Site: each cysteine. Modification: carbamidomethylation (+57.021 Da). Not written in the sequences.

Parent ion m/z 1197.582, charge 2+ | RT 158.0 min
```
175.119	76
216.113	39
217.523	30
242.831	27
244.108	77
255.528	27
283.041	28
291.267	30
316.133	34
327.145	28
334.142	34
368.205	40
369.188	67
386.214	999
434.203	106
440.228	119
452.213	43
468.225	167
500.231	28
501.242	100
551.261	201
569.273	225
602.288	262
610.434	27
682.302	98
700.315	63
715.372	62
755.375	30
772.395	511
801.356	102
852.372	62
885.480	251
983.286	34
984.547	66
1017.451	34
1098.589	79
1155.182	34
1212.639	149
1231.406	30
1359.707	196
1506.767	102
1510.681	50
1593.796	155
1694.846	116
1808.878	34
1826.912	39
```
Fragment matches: 175.119 [y1], 386.214 [y3], 501.242 [y4], 602.288 [y5], 715.372 [y6], 772.395 [y7], 885.480 [y8], 984.547 [y9], 1098.589 [y10], 1212.639 [y11], 1359.707 [y12], 1506.767 [y13], 1593.796 [y14], 1694.846 [y15], 468.225 [b4], 569.273 [b5], 700.315 [b6], 801.356 [b7], 368.205 [y3-H2O], 369.188 [y3-NH3], 755.375 [y7-NH3], 1808.878 [y16-NH3], 551.261 [b5-H2O], 682.302 [b6-H2O], 1017.451 [b9-H2O], 440.228 [a4], 216.113 [internal-GW-CO], 244.108 [internal-GW], 316.133 [internal-TMT-H2O], 334.142 [internal-TMT]
Best match: [Gln->pyro-Glu]-QLGWTMTSFFNNVIGITDPNR (confidence 0.99)
Mods: cyclisation to pyroglutamate on the N-terminus; Chemical formula: C108H160N28O32S; Theoretical neutral mass: 2393.1474 Da; Backbone bonds with an ion: 16 of 20; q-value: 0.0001; Protein: Ependymin-2-like (LOC115590600, A0A671U283); Residues: 167-187; Organism: Sparus aurata; Observed mass: 2393.149 Da

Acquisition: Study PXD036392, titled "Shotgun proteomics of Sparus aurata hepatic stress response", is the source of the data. The specimen is from Sparus aurata. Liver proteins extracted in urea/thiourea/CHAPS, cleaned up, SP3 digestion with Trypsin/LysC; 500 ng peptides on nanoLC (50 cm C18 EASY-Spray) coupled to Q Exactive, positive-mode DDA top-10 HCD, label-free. The digest was prepared with trypsin. Spectra from Q Exactive.